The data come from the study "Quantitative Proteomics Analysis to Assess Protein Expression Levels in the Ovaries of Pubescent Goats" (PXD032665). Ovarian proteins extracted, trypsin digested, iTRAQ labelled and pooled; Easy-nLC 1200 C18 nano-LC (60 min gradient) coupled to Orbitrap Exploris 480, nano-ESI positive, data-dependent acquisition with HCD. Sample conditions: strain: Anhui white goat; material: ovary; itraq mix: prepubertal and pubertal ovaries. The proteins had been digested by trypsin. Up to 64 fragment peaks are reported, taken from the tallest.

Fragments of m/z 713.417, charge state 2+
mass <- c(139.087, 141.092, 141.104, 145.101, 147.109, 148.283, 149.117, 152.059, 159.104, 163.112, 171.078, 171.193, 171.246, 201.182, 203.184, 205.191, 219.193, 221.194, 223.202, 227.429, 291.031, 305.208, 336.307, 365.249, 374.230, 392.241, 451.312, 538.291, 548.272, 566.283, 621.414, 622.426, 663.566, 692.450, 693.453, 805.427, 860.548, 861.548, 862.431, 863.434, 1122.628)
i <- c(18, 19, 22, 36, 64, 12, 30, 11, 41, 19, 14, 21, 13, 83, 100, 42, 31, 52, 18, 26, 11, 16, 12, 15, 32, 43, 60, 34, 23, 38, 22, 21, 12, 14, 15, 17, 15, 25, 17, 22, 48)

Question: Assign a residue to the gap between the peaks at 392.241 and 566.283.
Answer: Observed difference: 174.042. Matching residue: cysteine (C) with propionamide. Residue mass: 174.046.

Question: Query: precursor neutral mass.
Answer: 1424.819 Da, where the mass equals 2 times (m/z − 1.00728).

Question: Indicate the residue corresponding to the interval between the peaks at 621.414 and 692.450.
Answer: The two peaks differ by 71.036; this matches alanine (A), residue mass 71.037.

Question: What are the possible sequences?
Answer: [iTRAQ8plex]-SC[Propionamide]PAAGIK[iTRAQ8plex] (confidence 0.90)

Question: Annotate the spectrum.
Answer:
451.312  y1
392.241  b1
566.283  b2
538.291  a2
548.272  b2-H2O
621.414  y3
862.431  b6
305.208  cleaved tag
860.548  y6
692.450  y4

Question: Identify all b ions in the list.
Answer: b1, b2 and b6.

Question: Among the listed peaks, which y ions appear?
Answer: y1, y3, y4 and y6.

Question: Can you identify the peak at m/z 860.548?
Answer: That peak, m/z 860.548, is y6: the last 6 residues (PAAGIK), charge 1+.